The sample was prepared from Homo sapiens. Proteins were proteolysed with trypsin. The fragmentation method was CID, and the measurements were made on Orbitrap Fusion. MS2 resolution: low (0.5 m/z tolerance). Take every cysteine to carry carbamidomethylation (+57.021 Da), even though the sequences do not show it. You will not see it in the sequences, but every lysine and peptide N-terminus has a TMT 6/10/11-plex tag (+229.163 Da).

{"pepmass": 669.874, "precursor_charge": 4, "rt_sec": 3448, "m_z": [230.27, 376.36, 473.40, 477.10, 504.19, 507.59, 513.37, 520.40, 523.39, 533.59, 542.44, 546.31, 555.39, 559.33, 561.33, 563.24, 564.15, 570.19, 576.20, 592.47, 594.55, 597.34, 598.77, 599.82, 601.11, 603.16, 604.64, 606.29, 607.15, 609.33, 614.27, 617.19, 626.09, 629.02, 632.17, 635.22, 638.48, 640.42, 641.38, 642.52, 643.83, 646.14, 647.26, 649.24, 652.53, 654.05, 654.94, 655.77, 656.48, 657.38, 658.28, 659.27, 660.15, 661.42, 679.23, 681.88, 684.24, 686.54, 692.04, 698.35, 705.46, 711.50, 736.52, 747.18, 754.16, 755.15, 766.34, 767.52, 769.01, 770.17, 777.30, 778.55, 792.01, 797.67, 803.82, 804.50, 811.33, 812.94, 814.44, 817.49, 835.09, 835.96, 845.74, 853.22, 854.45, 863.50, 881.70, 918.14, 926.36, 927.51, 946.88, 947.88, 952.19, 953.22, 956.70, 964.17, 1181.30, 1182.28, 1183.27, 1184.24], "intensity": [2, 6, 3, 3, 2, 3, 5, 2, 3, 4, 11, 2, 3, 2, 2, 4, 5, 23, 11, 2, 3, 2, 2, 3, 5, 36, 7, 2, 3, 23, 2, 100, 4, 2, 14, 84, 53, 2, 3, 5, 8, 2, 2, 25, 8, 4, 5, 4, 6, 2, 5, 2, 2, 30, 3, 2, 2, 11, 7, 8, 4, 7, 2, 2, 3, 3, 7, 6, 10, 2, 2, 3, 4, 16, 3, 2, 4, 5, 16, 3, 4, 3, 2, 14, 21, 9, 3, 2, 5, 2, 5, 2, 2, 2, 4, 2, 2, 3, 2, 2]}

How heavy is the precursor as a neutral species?
The value is 2675.467 Da, the product of (m/z − 1.00728) and 4.

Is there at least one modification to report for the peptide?
None.

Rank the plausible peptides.
GRKEPGVPASVSTVSYGELER (0.99)

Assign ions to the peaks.
542.44 = b6++, 603.16 = y5+, 766.34 = y6+, 769.01 = b11++, 797.67 = y15++ or y20+++, 853.22 = y7+, 854.45 = b13-NH3++ or b13-H2O++, 863.50 = b13++

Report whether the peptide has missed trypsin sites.
2 missed, following R2 and K3.